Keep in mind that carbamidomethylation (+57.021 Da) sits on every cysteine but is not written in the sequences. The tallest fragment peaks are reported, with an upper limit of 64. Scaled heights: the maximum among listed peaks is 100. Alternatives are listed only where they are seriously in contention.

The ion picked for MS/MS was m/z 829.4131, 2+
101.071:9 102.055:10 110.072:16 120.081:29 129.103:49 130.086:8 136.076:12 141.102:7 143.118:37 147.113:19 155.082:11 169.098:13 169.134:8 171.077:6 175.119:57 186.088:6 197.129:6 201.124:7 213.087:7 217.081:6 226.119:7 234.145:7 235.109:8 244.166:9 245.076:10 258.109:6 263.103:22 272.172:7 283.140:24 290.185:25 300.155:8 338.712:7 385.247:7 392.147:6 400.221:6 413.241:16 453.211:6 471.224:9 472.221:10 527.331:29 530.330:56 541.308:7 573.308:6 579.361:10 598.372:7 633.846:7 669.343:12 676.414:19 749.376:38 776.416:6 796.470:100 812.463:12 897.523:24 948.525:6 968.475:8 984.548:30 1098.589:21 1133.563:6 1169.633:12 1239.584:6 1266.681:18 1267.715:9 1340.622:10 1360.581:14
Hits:
1. FDEPANSTPTAPGVVR - firm, 99%
Modified residues: none
Calculated monoisotopic mass: 1656.8107 Da
Intensity explained: 43%
Bonds covered: 10 of 15
Taxon: Homo sapiens
Neutral mass: 1656.812 Da
Order not fixed by the main ion series: F1-D2, P9-T10, P12-V15
Peak labels:
- y8, 796.47
- y1, 175.12
- y10, 984.55
- Imm-F, 120.08
- y5, 527.33
- y9, 897.52
- int PAN, 283.14
- b2, 263.10
- y11, 1098.59
- y13, 1266.68
- y12, 1169.63
- Imm-E, 102.06
- int PANST, 471.22
- int TPT, 300.16
- a2, 235.11
- int APG, 226.12
- y6, 598.37
- y13++, 633.85
- b3, 392.15

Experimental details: The sample was obtained from Homo sapiens. Recorded for this sample: material: liver tissue; method: LC-MS/MS, Q Exactive HF. Fragmentation: HCD.